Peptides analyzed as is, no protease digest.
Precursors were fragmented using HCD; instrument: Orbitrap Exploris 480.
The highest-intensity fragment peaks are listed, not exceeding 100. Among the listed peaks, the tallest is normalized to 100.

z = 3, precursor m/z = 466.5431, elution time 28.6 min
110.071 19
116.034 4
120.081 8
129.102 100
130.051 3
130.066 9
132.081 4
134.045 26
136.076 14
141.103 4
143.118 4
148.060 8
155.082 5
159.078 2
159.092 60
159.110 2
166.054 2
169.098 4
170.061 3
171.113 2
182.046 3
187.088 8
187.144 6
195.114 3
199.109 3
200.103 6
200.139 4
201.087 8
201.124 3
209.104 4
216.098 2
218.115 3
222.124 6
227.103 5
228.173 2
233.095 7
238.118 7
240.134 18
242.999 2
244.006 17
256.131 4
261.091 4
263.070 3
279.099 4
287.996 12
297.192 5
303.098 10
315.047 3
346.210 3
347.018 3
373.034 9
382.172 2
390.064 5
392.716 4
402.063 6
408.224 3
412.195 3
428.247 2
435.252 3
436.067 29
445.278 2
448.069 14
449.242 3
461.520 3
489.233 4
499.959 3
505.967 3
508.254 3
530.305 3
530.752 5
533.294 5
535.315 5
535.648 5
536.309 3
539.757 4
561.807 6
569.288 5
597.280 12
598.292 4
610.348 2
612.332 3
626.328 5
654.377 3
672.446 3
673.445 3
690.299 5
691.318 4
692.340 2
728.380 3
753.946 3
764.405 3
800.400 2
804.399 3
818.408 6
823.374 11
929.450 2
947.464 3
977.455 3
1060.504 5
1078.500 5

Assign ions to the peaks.
y1 = 134.045, b2 = 261.091, b5 = 597.280, b7 = 823.374, b7 2+ = 412.195, b9 = 977.455, b9 2+ = 489.233, b10 = 1078.500, b10 2+ = 539.757, y1-H2O = 116.034, b10-H2O = 1060.504, b10-H2O 2+ = 530.752, a2 = 233.095, a5 = 569.288, internal PGT-H2O = 238.118, internal PGT = 256.131, imm. H = 110.071, imm. W = 159.092

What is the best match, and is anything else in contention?
MEKAHPEPGTWD, 99%

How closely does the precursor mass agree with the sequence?
The error is -0.5 ppm relative to the theoretical m/z of 466.5433.

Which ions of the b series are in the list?
b2, b5, b7, b9 and b10.